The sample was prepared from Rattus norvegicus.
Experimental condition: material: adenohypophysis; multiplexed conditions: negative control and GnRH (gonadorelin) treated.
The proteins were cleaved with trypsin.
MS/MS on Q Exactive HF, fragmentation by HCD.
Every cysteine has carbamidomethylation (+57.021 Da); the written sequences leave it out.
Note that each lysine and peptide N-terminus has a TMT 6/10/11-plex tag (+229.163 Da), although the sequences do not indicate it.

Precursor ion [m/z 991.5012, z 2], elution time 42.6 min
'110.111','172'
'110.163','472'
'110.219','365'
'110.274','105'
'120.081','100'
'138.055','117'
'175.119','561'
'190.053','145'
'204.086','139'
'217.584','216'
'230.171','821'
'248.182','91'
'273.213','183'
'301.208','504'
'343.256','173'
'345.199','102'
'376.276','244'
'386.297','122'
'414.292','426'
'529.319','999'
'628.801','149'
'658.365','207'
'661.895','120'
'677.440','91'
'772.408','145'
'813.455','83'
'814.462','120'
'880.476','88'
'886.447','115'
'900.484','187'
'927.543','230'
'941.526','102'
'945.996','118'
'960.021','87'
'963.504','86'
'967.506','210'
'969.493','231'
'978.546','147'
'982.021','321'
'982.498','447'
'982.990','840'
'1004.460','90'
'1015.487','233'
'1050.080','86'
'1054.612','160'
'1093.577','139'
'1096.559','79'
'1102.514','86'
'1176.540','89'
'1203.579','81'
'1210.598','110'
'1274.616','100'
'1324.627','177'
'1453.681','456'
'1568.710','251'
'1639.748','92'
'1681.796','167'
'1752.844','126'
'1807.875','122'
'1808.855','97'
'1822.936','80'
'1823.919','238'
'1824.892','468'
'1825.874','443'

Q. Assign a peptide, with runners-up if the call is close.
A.
  AIDENNESTACFLIR 99%

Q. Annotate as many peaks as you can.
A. 529.319 [b3], 982.990 [prec-NH3^2+], 230.171 [whole tag], 175.119 [y1], 301.208 [b1], 1453.681 [y12], 982.498 [prec-H2O^2+], 414.292 [b2], 1568.710 [y13], 1015.487 [b7], 967.506 [y8], 658.365 [b4], 273.213 [a1], 1324.627 [y11], 1681.796 [y14], 772.408 [b5], 386.297 [a2], 1807.875 [b14], 886.447 [b6], 1210.598 [y10], 1274.616 [b10], 120.081 [imm F], 880.476 [y7], 1102.514 [b8], 1203.579 [b9], 1096.559 [y9]

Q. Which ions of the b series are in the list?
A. b1, b2, b3, b4, b5, b6, b7, b8, b9, b10 and b14.

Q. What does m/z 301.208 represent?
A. Identity of m/z 301.208: b1 - the first residue (A), charge 1+.

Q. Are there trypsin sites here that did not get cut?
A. None.

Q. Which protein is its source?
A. Ankyrin repeat and FYVE domain containing 1 (Ankfy1, A0A8I5Y6Q8), residues 742 to 756 (shared; other genes: 1).